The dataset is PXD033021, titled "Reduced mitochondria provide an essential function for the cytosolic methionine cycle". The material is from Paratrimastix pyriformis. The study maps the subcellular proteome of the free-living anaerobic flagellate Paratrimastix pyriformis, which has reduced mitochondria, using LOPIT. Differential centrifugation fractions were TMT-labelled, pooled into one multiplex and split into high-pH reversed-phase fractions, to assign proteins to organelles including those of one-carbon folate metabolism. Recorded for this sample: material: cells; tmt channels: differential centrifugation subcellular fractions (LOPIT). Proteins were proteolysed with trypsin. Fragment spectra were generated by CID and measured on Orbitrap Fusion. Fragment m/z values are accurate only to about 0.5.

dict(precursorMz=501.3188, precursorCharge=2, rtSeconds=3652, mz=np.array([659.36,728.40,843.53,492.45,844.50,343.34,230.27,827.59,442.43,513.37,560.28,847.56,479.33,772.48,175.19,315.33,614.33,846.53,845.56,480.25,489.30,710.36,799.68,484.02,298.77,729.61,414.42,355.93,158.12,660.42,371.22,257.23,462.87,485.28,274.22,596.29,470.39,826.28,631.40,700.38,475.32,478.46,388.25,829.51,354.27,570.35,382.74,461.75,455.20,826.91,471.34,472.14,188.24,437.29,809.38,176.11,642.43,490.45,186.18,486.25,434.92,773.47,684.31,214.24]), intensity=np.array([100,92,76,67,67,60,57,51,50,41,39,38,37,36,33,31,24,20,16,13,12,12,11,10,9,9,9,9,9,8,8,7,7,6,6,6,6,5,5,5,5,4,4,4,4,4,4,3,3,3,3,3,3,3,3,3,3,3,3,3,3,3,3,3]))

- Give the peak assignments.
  [(158.12, "y(1)-NH3"), (175.19, "y(1)"), (257.23, "y(2)-NH3"), (274.22, "y(2)"), (315.33, "a(1)"), (343.34, "b(1)"), (371.22, "y(3)-NH3"), (388.25, "y(3)"), (414.42, "a(2)"), (442.43, "b(2)"), (485.28, "a(3)"), (489.30, "y(4)"), (490.45, "y(4)+i"), (492.45, "p-H2O^2"), (513.37, "b(3)"), (560.28, "y(5)"), (596.29, "b(4)-H2O"), (614.33, "b(4)"), (642.43, "y(6)-NH3"), (659.36, "y(6)"), (660.42, "y(6)+i"), (710.36, "b(5)-H2O"), (728.40, "b(5)"), (809.38, "b(6)-H2O"), (827.59, "b(6)")]

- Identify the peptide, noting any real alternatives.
  [TMT6plex]-LVATNVR (confidence 0.99)